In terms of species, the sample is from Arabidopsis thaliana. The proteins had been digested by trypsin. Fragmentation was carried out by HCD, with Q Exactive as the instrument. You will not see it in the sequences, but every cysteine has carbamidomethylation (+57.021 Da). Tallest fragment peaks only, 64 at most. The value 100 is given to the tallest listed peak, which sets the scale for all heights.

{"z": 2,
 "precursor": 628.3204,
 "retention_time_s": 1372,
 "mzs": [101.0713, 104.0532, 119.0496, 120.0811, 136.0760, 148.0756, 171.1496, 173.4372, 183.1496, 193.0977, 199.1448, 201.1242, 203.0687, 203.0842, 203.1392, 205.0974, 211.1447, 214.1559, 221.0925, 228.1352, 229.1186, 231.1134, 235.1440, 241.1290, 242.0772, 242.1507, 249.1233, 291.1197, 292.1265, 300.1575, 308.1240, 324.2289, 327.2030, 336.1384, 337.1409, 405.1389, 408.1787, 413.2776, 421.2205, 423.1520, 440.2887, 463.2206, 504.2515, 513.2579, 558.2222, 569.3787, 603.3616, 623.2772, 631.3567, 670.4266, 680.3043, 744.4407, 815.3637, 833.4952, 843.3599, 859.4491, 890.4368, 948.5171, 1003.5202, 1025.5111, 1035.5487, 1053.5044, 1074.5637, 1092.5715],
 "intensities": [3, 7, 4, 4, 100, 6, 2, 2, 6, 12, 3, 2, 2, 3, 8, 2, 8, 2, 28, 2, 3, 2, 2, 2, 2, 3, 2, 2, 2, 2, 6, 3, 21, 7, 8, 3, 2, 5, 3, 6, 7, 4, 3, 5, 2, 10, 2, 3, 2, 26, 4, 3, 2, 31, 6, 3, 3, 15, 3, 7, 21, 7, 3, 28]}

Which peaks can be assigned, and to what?
203.1392 = y2 | 413.2776 = y4 | 569.3787 = y5 | 670.4266 = y6 | 833.4952 = y7 | 948.5171 = y8 | 1035.5487 = y9 | 1092.5715 = y10 | 221.0925 = b2 | 308.1240 = b3 | 423.1520 = b4 | 843.3599 = b7 | 1053.5044 = b9 | 327.2030 = y6-NH3++ | 1074.5637 = y10-H2O | 203.0842 = b2-H2O | 405.1389 = b4-H2O | 193.0977 = a2 | 1025.5111 = a9 | 183.1496 = internal-PL-CO | 203.0687 = internal-SD | 211.1447 = internal-PL | 324.2289 = internal-PLL | 421.2205 = internal-YTR | 136.0760 = immonium Y

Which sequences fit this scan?
YGSDYTRPLLA, 99%

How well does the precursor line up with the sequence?
Calculation gives m/z 628.3195, hence an error of +1.4 ppm.

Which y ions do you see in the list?
y2, y4, y5, y6, y7, y8, y9 and y10.

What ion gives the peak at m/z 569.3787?
The signal at m/z 569.3787 corresponds to y5, namely the last 5 residues (RPLLA), charge 1+.

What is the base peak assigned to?
mz=136.0760; ion=immonium Y; description=the immonium ion of tyrosine